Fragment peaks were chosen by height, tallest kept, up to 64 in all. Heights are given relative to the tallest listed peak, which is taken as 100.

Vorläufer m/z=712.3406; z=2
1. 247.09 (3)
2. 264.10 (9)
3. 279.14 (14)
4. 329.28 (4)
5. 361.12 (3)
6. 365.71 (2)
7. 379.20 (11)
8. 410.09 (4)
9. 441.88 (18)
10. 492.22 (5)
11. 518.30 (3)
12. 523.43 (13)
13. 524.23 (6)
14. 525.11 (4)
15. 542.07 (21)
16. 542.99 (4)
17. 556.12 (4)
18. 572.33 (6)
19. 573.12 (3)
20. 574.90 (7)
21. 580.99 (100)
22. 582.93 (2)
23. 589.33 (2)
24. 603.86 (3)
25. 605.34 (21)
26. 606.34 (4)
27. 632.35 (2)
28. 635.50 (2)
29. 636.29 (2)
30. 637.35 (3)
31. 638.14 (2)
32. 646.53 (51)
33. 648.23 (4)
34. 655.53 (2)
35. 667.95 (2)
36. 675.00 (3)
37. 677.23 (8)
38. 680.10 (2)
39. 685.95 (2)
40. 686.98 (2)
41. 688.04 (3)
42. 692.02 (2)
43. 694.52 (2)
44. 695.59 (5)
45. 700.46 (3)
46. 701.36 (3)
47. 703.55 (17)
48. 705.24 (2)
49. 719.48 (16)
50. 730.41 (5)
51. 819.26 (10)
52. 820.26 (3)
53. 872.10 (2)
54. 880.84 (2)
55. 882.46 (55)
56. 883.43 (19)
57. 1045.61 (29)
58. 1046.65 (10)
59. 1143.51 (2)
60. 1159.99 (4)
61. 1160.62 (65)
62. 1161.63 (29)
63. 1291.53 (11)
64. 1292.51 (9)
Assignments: 264.10 y2 +MN, 379.20 y3 +D, 542.07 y4 +Y, 705.24 y5 +Y, 819.26 y6 +N, 329.28 b1 +(tmt)-V, 492.22 b2 +Y, 605.34 b3 +I, 719.48 b4 +N, 882.46 b5 +Y, 1045.61 b6 +Y, 1160.62 b7 +D, 1291.53 b8 +M, 247.09 y2-NH3, 361.12 y3-H2O, 1143.51 b7-NH3, 703.55 prec-H2O++, 542.99 y4 M+1, 606.34 b3 M+1, 820.26 y6 M+1, 883.43 b5 M+1, 1046.65 b6 M+1, 1161.63 b7 M+1, 1292.51 b8 M+1
Leading candidate: (tmt)-VYINYYDMN
Conf.: 99%
Modifications: a TMT 6/10/11-plex tag on the N-terminus | Theoretical neutral mass: 1422.6692 Da | Mass error: -1.8 ppm | Share of listed intensity explained: 54% | Backbone bonds with an ion: 8 of 8 | Protein: Macrophage migration inhibitory factor (MIF, P14174) | Residues the ladder does not order: none

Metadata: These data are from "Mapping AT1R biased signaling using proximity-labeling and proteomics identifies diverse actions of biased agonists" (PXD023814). The sample was sourced from Homo sapiens. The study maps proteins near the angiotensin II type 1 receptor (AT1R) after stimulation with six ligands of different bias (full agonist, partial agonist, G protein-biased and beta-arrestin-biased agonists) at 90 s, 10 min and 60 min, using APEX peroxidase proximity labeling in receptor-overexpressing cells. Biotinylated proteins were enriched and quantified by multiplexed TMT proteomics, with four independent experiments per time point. Conditions of this sample: material: cells (streptavidin-enriched proximity-labeled proteins); genotype: doxycycline-inducible AT1R-APEX overexpression; extract: biotin-streptavidin enrichment; method: TMT multiplexed labeling, Orbitrap. The protein sample was treated with trypsin for digestion. The fragmentation method was CID. The fragment scans are low resolution (about ±0.5 m/z).